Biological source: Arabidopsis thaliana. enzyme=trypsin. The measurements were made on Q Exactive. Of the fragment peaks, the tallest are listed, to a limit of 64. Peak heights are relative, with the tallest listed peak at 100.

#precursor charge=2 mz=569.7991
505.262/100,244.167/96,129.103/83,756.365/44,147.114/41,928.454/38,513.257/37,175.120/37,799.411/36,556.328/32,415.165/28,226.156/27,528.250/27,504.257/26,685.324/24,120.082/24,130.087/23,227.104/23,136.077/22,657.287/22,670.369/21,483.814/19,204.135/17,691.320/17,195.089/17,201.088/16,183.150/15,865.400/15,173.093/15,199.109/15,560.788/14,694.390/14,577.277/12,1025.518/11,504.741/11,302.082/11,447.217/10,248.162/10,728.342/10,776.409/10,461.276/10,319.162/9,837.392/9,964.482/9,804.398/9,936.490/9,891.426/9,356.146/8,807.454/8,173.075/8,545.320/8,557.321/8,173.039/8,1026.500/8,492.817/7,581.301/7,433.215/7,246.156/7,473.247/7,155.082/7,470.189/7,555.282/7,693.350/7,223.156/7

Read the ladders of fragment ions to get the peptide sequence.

From precursor m/z 569.7991 and charge 2+, the neutral mass comes to 1137.584 Da.

The y ions, taken from the C-terminus, build up from water plus a proton (19.018):
y1 175.120: +156.102 = R
y2 246.156: +71.036 = A
y? 556.328: +310.172 = residues not identified by this step
y? 670.369: +114.041 = N
y? 799.411: +129.042 = E
y? 928.454: +129.043 = E
y? 1025.518: +97.064 = P
Taking the last y ion from MH+ leaves 113.07 = L/I

These singly charged ions give only part of the sequence: LPEEN[310.172]AR. L = Leu or Ile.

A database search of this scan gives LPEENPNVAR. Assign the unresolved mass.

310.172 = PNV (calculated 310.164)
The whole peptide comes to 1137.578 Da, against 1137.584 measured.

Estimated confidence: 0.99
Identified fragments:
| m/z | ion |
|---|---|
| 928.454 | y(8)+ |
| 513.257 | y(9)++ |
| 175.120 | y(1)+ |
| 799.411 | y(7)+ |
| 556.328 | y(5)+ |
| 504.257 | y(9)-H2O++ |
| 670.369 | y(6)+ |
| 183.150 | a(2)+ |
| 560.788 | prec-H2O++ |
| 1025.518 | y(9)+ |
| 504.741 | y(9)-NH3++ |
| 964.482 | b(9)+ |
| 936.490 | a(9)+ |
| 356.146 | internal PEE |
| 246.156 | y(2)+ |
| 470.189 | internal PEEN |